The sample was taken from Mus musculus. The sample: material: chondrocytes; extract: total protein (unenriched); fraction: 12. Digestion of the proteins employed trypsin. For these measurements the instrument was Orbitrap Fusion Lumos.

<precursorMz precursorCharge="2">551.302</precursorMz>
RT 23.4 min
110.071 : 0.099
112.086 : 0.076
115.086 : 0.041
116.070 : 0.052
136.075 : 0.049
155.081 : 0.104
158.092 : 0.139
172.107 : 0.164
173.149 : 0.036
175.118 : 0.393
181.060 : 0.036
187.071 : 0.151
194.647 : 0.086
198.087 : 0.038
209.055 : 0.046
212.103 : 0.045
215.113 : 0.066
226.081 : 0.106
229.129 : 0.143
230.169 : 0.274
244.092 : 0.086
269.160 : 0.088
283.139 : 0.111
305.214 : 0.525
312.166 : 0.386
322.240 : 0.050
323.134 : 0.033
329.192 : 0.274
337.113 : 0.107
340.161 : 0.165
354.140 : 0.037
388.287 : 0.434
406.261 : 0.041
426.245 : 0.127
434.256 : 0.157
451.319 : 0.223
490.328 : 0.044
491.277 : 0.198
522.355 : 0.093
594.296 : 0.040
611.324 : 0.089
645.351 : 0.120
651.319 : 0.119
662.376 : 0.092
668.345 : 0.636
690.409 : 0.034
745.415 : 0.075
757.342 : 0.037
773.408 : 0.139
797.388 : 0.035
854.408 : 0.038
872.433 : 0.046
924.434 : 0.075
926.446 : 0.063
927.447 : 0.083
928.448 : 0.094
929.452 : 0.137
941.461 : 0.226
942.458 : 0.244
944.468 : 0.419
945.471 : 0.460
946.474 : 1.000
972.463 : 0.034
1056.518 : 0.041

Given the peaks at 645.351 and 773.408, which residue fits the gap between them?
The gap amounts to 128.057; the matching residue is glutamine (Q) at residue mass 128.059.

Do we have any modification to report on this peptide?
The answer is yes: a TMTpro tag on the N-terminus.

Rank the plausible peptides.
[+304.2071]-EGPGQPGR
Match confidence: very high

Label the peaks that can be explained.
ion	m/z
y7	668.345
whole tag	305.214
y1	175.118
y3-NH3	312.166
y3	329.192
b2	491.277
int. GPGQ	340.161
b1	434.256
y4 2+	229.129
y1-NH3	158.092
b5	773.408
b4	645.351
y7-NH3	651.319
int. PGQ	283.139
y6	611.324
imm(R-NH3)	112.086
a5	745.415
y2-NH3	215.113
int. GPG	212.103
a1	406.261
y6-NH3	594.296

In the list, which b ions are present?
b1, b2, b4 and b5.